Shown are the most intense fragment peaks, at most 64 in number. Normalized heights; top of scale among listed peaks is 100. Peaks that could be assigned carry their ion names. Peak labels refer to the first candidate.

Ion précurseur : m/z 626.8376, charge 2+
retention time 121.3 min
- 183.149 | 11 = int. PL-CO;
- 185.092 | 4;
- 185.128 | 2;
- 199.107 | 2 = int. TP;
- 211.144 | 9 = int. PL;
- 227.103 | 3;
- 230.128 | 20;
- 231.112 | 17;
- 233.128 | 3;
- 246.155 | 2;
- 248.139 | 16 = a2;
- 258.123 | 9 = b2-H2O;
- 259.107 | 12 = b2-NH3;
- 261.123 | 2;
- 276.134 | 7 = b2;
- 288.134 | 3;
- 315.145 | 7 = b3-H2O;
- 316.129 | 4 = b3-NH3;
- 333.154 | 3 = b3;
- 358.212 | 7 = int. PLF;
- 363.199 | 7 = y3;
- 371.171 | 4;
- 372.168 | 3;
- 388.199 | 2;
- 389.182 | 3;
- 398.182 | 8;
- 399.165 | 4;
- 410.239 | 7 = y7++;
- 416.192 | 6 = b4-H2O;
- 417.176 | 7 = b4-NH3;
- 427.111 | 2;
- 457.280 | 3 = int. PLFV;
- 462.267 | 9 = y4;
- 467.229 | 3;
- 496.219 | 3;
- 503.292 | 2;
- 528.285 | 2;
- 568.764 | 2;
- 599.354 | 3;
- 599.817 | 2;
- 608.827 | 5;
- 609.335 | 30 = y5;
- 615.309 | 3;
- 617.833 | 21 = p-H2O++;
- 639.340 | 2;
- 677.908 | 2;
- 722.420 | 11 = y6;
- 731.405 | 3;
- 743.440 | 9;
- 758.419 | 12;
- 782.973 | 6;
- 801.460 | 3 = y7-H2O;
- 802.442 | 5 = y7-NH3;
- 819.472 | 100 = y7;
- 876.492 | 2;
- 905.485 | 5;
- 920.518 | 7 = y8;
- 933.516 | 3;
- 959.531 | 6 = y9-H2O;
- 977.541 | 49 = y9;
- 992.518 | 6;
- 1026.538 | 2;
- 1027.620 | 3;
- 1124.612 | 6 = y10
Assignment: QFGTPLFVTSR (prob. 99%)
Chemical formula: C58H89N15O16
Mass error: -0.4 ppm
Explained intensity: 69%
Taxon: Chlorobaculum tepidum
Measured neutral mass: 1251.661 Da
Residues whose order the peaks leave open: T9-R11

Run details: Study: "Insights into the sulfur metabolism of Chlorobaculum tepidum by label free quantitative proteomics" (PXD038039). The sample was sourced from Chlorobaculum tepidum TLS. Experimental condition: material: whole cell lysate; time: 40 hours post incubation. The sample was digested using trypsin. Fragmentation | HCD.